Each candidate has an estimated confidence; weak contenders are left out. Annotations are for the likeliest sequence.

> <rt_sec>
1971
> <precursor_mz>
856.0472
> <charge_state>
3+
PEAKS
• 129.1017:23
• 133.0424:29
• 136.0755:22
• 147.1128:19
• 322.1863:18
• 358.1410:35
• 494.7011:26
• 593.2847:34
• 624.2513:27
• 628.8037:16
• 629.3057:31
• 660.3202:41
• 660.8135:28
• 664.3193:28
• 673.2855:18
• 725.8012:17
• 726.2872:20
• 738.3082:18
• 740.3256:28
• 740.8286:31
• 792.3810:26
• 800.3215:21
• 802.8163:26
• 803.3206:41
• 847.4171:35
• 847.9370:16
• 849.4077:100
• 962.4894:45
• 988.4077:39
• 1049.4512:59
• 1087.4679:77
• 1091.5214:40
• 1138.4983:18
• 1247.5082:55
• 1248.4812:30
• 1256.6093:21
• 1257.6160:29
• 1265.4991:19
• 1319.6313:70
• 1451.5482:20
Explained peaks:
mz,ion
147.11,y1 +K
593.28,y6
664.32,y7 +A
792.38,y8 +Q
849.41,y9 +G
962.49,y10 +L
1091.52,y11 +E
1319.63,y13 +PM
660.32,y13++
740.33,y14++ +C(cam)
988.41,b8
494.70,b8++
1087.47,b9 +V
1247.51,b10 +C(cam)
624.25,b10++
738.31,b12++ +PM
802.82,b13++ +E
129.10,y1-H2O
358.14,PME internal
133.04,imm. C(cam)
136.08,imm. Y
740.83,y14++ isotope
803.32,b13++ isotope
Suggested sequence: KHEDGEEYVC(cam)PMELGQASGSSQK (high)
Mods: carbamidomethylation on C10
Mass error: +3.4 ppm
Cleavages seen: 10 of 22
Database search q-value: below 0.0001
Source protein: Liprin-beta-1 (Ppfibp1, Q8C8U0)
Species: Mus musculus
Observed mass: 2565.120 Da

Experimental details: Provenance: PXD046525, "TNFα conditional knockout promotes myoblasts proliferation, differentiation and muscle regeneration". Species of origin: Mus musculus. Experimental condition: material: primary myoblasts; genotype: floxed control (Tnf flox); time: 2 days differentiation; extract: cytoplasmic protein fraction. The peptides come from proteins digested with trypsin. The instrument was Orbitrap Exploris 480, and the fragmentation method was HCD.